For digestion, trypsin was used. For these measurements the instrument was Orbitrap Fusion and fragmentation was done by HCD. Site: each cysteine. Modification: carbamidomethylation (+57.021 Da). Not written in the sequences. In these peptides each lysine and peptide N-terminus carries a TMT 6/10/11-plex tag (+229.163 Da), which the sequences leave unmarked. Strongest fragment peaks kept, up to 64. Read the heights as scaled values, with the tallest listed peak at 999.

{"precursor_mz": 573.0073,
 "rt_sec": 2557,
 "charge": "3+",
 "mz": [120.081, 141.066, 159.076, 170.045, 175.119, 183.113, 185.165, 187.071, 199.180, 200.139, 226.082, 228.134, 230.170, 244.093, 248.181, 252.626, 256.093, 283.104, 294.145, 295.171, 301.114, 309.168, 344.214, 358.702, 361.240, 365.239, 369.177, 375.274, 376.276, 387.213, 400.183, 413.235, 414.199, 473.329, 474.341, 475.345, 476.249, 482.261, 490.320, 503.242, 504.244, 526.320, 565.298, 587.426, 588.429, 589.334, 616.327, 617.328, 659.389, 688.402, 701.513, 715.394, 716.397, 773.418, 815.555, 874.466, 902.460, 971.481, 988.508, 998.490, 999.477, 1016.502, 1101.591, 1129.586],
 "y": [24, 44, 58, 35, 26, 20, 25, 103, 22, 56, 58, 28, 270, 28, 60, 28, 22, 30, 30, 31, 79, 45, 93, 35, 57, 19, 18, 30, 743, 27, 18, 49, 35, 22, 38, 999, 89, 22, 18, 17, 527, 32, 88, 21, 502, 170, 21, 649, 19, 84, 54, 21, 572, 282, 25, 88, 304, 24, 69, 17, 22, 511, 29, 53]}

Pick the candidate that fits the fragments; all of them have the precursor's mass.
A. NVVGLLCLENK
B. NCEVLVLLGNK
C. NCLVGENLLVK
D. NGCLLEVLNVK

Option C. The counts of b and y ions that match are 3 for A, 4 for B, 13 for C and 3 for D.

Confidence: almost certain
Annotated peaks:
| m/z | ion |
|---|---|
| 159.076 | internal GE-CO |
| 187.071 | internal GE |
| 200.139 | internal NL-CO |
| 226.082 | internal EN-H2O |
| 228.134 | internal NL |
| 230.170 | intact tag |
| 244.093 | internal EN |
| 283.104 | internal GEN-H2O |
| 301.114 | internal GEN |
| 344.214 | b1 |
| 376.276 | y1 |
| 400.183 | internal VGEN |
| 414.199 | internal GENL |
| 475.345 | y2 |
| 476.249 | a2 |
| 504.244 | b2 |
| 588.429 | y3 |
| 589.334 | a3 |
| 617.328 | b3 |
| 688.402 | a4 |
| 701.513 | y4 |
| 716.397 | b4 |
| 773.418 | b5 |
| 815.555 | y5 |
| 874.466 | a6 |
| 902.460 | b6 |
| 988.508 | a7 |
| 998.490 | b7-H2O |
| 999.477 | b7-NH3 |
| 1016.502 | b7 |
| 1101.591 | a8 |
| 1129.586 | b8 |